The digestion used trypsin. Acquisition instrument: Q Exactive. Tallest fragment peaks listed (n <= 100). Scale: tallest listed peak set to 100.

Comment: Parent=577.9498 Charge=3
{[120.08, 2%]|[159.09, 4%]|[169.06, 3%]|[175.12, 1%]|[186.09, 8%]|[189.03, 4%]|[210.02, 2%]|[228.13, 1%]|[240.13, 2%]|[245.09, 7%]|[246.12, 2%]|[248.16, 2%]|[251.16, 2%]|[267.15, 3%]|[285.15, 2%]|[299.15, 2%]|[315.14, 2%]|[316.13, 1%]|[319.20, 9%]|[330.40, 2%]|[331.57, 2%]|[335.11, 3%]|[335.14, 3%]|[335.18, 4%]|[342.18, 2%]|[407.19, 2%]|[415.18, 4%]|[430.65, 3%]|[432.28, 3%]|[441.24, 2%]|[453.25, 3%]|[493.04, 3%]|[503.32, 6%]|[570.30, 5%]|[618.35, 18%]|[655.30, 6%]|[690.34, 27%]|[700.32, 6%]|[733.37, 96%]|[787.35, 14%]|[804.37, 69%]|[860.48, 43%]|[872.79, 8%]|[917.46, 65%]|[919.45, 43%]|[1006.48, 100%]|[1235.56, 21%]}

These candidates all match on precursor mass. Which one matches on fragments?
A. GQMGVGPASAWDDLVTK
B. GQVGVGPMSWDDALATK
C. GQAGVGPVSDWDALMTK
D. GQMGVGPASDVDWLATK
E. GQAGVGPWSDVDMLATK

GQVGVGPMSWDDALATK, listed as B. In terms of matched b and y ions, the counts are 2 for A, 12 for B, 2 for C, 4 for D and 4 for E.

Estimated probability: 99%
Fragment ions: immonium W at 159.09 | b2-17 at 169.06 | b2 at 186.09 | internal QV at 228.13 | y2 at 248.16 | b3-18 at 267.15 | b3 at 285.15 | internal PMS at 316.13 | y3 at 319.20 | b4 at 342.18 | internal DDAL at 415.18 | y4 at 432.28 | b5 at 441.24 | y5 at 503.32 | y6 at 618.35 | y7 at 733.37 | y8 at 919.45 | y9 at 1006.48